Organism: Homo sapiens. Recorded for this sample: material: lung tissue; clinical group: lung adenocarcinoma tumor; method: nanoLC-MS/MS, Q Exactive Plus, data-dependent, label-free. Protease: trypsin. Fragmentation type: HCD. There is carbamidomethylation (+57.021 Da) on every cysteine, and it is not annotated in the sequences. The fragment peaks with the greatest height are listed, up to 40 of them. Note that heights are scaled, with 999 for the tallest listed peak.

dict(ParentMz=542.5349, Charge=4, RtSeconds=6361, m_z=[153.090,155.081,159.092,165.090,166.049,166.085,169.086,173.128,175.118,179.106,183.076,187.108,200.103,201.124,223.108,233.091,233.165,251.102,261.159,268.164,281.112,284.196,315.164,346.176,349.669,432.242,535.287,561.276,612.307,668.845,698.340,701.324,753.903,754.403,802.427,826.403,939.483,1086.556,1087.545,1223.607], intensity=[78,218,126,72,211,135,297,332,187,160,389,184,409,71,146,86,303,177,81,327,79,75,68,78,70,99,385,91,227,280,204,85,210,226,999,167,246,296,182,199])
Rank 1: AQYSLPGILHFLQHEWAR isolated at M+1 (good)
Modifications: none; Formula: C102H148N28O25; Calculated monoisotopic mass: 2165.1170 Da; Intensity explained: 80%; Taxon: Homo sapiens; Observed mass: 2166.110 Da (M+1 peak); Order not shown by the fragments: A1-Q2, Y3-L5, G7-I8, W16-A17
Explained peaks: y1 = 175.118, y3 = 432.242, y4 = 561.276, y5 = 698.340, y5++ = 349.669, y6 = 826.403, y7 = 939.483, y8 = 1086.556, y9 = 1223.607, y9++ = 612.307, y10++ = 668.845, y12++ = 753.903, y13++ = 802.427, y13+++ = 535.287, b2 = 200.103, b2-NH3 = 183.076, PG internal = 155.081, SL-CO internal = 173.128, SL internal = 201.124, YS-CO internal = 223.108, YS-H2O internal = 233.091, FL-CO internal = 233.165, YS internal = 251.102, FL internal = 261.159, LPG internal = 268.164, GIL internal = 284.196, imm(W) = 159.092, y12++ isotope = 754.403